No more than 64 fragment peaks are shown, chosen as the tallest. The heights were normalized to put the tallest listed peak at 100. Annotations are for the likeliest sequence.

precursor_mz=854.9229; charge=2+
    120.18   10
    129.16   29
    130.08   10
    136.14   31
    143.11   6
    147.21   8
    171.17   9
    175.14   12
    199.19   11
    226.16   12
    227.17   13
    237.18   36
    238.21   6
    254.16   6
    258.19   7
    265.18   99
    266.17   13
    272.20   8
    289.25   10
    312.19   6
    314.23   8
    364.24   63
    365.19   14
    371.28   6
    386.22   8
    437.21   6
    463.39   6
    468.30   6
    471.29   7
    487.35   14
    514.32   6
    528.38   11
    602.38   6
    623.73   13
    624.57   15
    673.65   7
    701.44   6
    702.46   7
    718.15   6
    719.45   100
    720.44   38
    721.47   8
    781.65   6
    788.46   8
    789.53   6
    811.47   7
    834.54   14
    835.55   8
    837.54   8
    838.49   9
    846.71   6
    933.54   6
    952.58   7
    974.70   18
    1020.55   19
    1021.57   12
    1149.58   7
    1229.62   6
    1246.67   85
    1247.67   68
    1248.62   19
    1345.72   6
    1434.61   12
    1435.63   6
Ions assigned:
719.45	y7
265.18	b2
1246.67	y12
1247.67	y12 isotope
364.24	b3
720.44	y7 isotope
237.18	a2
136.14	imm. Y
1020.55	y10
834.54	y8
365.19	b3 isotope
623.73	y12^2
175.14	y1
1021.57	y10 isotope
835.55	y8 isotope
673.65	y13^2
1149.58	y11
702.46	y7-NH3
463.39	b4
1345.72	y13
933.54	y9
701.44	y7-H2O
1229.62	y12-NH3
Peptide call: TYVVPESVDPSSVSSR - 99%
Mods: none
Monoisotopic mass: 1707.8315 Da
Error: -0.2 ppm
Bonds covered: 9 of 15
Neutral mass: 1707.831 Da
Order not fixed by the main ion series: T1-Y2, P10-S15

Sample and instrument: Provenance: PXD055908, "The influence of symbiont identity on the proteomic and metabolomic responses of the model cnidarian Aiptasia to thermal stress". The sample analysed here came from Exaiptasia diaphana. Experimental condition: material: host tissue fraction (symbionts removed). Proteins were cut into peptides with trypsin. Recorded with HCD fragmentation (instrument: Orbitrap Fusion Lumos). The fragment scans are low resolution (about ±0.5 m/z).